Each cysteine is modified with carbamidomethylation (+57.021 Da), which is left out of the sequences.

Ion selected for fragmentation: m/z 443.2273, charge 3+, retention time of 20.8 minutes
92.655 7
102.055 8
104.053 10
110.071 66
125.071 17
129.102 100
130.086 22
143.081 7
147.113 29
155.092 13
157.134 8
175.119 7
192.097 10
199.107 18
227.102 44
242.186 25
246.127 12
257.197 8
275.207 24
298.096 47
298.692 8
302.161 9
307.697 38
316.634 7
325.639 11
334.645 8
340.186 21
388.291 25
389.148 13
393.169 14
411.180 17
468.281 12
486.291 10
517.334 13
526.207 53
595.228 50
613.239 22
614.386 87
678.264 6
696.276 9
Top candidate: HCLDSTPELKK
Conf.: 0.99
Also possible: none
PTMs: only the fixed ones | Molecular formula: C56H94N16O19S | Monoisotopic mass: 1326.6602 Da | Precursor mass error: -0.1 ppm | Backbone bonds with an ion: 9 of 10 | Protein match: Glutathione S-transferase omega (GSTO1, A0A671WJM6) | Protein's organism: Sparus aurata
Peak assignments: {"102.055": "imm. E", "110.071": "imm. H", "129.102": "y1-H2O", "130.086": "y1-NH3", "147.113": "y1", "199.107": "internal TP", "227.102": "internal PE", "242.186": "internal LK", "257.197": "y2-H2O", "275.207": "y2", "298.096": "b2", "298.692": "y5-H2O^2", "307.697": "y5^2", "340.186": "internal PEL", "388.291": "y3", "389.148": "internal CLD", "393.169": "b3-H2O", "411.180": "b3", "468.281": "internal PELK", "517.334": "y4", "526.207": "b4", "595.228": "b5-H2O", "613.239": "b5", "614.386": "y5", "696.276": "b6-H2O"}

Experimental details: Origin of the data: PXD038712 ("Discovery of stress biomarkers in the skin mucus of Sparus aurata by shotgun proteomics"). The origin of the sample is Sparus aurata. Recorded for this sample: material: skin mucus; treatment: hypoxia. Protein digestion was performed with trypsin. Tandem mass spectra were obtained on Q Exactive.